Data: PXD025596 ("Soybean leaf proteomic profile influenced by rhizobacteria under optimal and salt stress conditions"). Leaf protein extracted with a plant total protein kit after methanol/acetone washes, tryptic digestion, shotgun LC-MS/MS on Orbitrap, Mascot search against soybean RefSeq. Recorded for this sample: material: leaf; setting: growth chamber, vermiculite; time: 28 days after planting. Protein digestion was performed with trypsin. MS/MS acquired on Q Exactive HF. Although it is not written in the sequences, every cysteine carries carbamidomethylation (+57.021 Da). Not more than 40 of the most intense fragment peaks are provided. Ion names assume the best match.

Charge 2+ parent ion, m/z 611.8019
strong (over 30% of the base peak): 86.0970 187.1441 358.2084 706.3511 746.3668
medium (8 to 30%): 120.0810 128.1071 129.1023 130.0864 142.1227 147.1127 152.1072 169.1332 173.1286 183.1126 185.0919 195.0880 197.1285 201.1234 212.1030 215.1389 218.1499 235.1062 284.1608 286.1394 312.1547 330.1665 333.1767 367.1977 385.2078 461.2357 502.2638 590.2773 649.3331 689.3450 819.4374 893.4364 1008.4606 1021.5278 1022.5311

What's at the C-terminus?
Lysine, i.e. K.

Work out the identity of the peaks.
{"147.1127": "y1", "218.1499": "y2", "333.1767": "y3", "461.2357": "y5", "590.2773": "y6", "689.3450": "y7", "746.3668": "y8", "893.4364": "y9", "1008.4606": "y10", "215.1389": "b2", "330.1665": "b3", "129.1023": "y1-H2O", "130.0864": "y1-NH3", "201.1234": "y2-NH3", "197.1285": "b2-H2O", "312.1547": "b3-H2O", "187.1441": "a2", "286.1394": "int GVE", "86.0970": "imm L/I", "120.0810": "imm F"}

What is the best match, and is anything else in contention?
LTDFGVEGADAK, probability 99%
Likely co-fragmented peptide: VTTTIGFGSPNK/2 at m/z 611.33, with y3 358.2084, y5 502.2638, y6 649.3331, y7 706.3511, y8 819.4374, y10 1021.5278